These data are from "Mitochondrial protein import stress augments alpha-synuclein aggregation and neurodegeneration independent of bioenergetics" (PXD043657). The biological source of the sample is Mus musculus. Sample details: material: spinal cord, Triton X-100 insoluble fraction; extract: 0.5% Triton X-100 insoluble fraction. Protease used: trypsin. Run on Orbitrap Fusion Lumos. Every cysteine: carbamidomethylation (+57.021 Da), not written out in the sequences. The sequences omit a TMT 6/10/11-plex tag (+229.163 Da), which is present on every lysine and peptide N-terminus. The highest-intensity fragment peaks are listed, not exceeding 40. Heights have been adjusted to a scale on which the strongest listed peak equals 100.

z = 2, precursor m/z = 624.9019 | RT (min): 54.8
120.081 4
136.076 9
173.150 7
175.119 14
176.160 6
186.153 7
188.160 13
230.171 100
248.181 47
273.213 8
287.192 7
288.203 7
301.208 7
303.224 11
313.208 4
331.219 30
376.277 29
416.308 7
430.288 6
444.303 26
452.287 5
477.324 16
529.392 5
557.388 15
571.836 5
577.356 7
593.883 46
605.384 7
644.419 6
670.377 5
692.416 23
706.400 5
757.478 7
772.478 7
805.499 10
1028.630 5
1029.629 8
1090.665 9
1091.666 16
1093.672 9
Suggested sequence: TLISQTK (0.99)
Modifications: only the fixed ones; Error: +3.0 ppm; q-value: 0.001
Explained peaks:
120.081 4 <?>
136.076 9 <?>
173.150 7 <?>
175.119 14 <?>
176.160 6 <?>
186.153 7 <?>
188.160 13 <?>
230.171 100 <cleaved tag>
248.181 47 <?>
273.213 8 <?>
287.192 7 <?>
288.203 7 <?>
301.208 7 <?>
303.224 11 <a1>
313.208 4 <?>
331.219 30 <b1>
376.277 29 <y1>
416.308 7 <a2>
430.288 6 <?>
444.303 26 <b2>
452.287 5 <?>
477.324 16 <y2>
529.392 5 <a3>
557.388 15 <b3>
571.836 5 <?>
577.356 7 <?>
593.883 46 <?>
605.384 7 <y3>
644.419 6 <b4>
670.377 5 <?>
692.416 23 <y4>
706.400 5 <?>
757.478 7 <?>
772.478 7 <b5>
805.499 10 <y5>
1028.630 5 <?>
1029.629 8 <?>
1090.665 9 <?>
1091.666 16 <?>
1093.672 9 <?>